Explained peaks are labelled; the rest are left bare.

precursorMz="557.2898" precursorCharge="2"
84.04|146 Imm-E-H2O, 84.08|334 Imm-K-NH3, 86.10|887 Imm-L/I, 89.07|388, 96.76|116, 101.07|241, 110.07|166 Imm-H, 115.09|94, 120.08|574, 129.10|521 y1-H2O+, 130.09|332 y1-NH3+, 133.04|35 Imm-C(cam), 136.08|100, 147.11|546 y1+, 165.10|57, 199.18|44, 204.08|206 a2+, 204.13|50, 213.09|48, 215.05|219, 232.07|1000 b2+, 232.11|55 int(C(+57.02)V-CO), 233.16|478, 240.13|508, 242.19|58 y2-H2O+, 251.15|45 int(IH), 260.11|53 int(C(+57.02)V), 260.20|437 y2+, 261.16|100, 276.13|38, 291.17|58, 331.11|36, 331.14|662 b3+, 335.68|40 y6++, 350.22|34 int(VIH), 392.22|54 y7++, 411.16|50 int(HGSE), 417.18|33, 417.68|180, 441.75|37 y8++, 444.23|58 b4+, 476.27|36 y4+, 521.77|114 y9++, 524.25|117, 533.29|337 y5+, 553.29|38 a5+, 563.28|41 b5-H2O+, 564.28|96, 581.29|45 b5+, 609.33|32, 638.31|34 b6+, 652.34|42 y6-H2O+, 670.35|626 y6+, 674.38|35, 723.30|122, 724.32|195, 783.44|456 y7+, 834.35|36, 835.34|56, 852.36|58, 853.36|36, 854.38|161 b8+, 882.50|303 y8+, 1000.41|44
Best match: AC(+57.02)VIHGSELK (almost certain)
Modified residues: carbamidomethylation on C2
Precursor error: +0.2 ppm
Explained intensity: 66%
Measured neutral mass: 1112.565 Da
Order not shown by the fragments: S7-E8

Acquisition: The sample material stems from Trichoplax sp. H2. Sample details: material: whole animals. Enzyme: trypsin. The measurements used Q Exactive as the mass spectrometer and HCD for fragmentation.